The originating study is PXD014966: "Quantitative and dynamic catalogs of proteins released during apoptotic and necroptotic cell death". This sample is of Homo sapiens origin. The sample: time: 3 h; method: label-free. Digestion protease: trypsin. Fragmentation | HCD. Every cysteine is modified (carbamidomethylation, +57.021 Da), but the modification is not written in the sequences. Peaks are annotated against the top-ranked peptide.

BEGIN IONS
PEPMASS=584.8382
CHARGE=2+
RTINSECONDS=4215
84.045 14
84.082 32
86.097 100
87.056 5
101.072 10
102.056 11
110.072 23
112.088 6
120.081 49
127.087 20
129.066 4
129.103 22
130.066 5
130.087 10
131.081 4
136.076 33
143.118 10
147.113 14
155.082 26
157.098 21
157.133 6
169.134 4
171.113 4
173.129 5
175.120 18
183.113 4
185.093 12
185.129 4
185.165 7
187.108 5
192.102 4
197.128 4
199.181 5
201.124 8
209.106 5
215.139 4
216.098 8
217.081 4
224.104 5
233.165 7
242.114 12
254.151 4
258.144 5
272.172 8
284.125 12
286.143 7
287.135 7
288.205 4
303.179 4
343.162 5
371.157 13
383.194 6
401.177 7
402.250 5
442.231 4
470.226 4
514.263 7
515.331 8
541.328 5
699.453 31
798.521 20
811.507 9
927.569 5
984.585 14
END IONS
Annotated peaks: 175.120 [y1 +R] | 303.179 [y2 +Q] | 402.250 [y3 +V] | 515.331 [y4 +L] | 699.453 [y6 +LA] | 798.521 [y7 +V] | 927.569 [y8 +E] | 984.585 [y9 +G] | 541.328 [y10 2+ +P] | 185.093 [b2 +SP] | 242.114 [b3 +G] | 371.157 [b4 +E] | 470.226 [b5 +V] | 224.104 [b3-H2O] | 157.098 [a2] | 343.162 [a4] | 442.231 [a5] | 284.125 [internal PGE] | 286.143 [internal GEV] | 383.194 [internal PGEV] | 84.045 [E-H2O immonium] | 86.097 [L/I immonium] | 101.072 [Q immonium] | 102.056 [E immonium] | 112.088 [R-NH3 immonium]
Assignment: SPGEVLALVQR
Probability: 99%
Mods: none
Chemical formula: C51H89N15O16
Calculated monoisotopic mass: 1167.6612 Da
Precursor mass error: +0.6 ppm
Bonds covered: 9 of 10
Protein: HAUS augmin-like complex subunit 5 (HAUS5, O94927)
Taxon: Homo sapiens